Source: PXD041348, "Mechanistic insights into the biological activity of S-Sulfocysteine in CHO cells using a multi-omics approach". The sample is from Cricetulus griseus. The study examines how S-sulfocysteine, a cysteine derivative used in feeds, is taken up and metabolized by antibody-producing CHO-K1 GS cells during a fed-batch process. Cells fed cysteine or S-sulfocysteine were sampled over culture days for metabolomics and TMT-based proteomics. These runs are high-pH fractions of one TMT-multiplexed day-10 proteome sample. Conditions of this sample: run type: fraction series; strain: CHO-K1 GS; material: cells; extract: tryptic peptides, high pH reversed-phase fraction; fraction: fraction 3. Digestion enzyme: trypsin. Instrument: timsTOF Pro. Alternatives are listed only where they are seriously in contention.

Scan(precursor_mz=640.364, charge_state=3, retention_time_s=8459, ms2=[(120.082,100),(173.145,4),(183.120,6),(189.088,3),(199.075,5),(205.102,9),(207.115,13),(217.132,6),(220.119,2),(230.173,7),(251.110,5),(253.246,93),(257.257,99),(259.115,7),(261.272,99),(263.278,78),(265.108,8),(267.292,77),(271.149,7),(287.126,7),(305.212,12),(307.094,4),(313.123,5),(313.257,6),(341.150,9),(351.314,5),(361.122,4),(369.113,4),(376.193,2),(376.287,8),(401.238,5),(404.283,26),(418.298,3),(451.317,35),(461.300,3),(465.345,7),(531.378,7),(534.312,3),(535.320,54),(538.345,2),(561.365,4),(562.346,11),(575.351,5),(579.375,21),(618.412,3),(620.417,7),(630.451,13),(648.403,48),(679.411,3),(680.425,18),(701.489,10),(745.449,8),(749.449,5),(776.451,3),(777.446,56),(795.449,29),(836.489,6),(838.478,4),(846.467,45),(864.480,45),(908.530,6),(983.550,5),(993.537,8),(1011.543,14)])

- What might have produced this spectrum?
  [TMTpro]-VMLESFIDTQK[TMTpro]
Estimated confidence: firm
Lower-ranked matches: none

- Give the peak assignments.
  120.082 -> F immonium | 305.212 -> whole tag | 376.287 -> a1 | 404.283 -> b1 | 451.317 -> y1 | 535.320 -> b2 | 561.365 -> y2-H2O | 562.346 -> y2-NH3 | 579.375 -> y2 | 648.403 -> b3 | 680.425 -> y3 | 749.449 -> a4 | 777.446 -> b4 | 795.449 -> y4 | 846.467 -> b5-H2O | 864.480 -> b5 | 908.530 -> y5 | 983.550 -> a6 | 993.537 -> b6-H2O | 1011.543 -> b6